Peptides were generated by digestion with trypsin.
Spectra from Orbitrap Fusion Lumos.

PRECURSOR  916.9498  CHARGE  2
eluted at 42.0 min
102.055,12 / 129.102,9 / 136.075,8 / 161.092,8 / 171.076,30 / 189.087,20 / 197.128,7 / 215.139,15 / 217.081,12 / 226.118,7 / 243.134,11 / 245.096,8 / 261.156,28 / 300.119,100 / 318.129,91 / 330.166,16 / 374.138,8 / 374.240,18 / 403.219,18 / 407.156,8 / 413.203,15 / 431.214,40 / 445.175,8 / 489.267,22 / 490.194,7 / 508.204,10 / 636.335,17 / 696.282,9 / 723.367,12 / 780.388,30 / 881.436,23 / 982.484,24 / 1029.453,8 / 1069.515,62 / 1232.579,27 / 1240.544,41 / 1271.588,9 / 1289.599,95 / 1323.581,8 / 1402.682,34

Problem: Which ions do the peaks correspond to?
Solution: y2 +NK at 261.16 | y3 +I at 374.24 | y4 +D at 489.27 | y5 +F at 636.34 | y6 +S at 723.37 | y7 +G at 780.39 | y8 +T at 881.44 | y9 +T at 982.48 | y10 +S at 1069.52 | y11 +Y at 1232.58 | y12 +G at 1289.60 | y13 +L at 1402.68 | b2 +TS at 189.09 | b3 +E at 318.13 | b4 +I at 431.21 | y1-H2O at 129.10 | y12-H2O at 1271.59 | b2-H2O at 171.08 | b3-H2O at 300.12 | b4-H2O at 413.20 | a2 at 161.09 | a4 at 403.22 | internal-EI-CO at 215.14 | internal-SE at 217.08 | internal-EI at 243.13 | internal-SEI at 330.17 | internal-GSFD at 407.16 | Imm-E at 102.06 | Imm-Y at 136.08

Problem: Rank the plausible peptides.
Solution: TSEILGYSTTGSFDINK 99%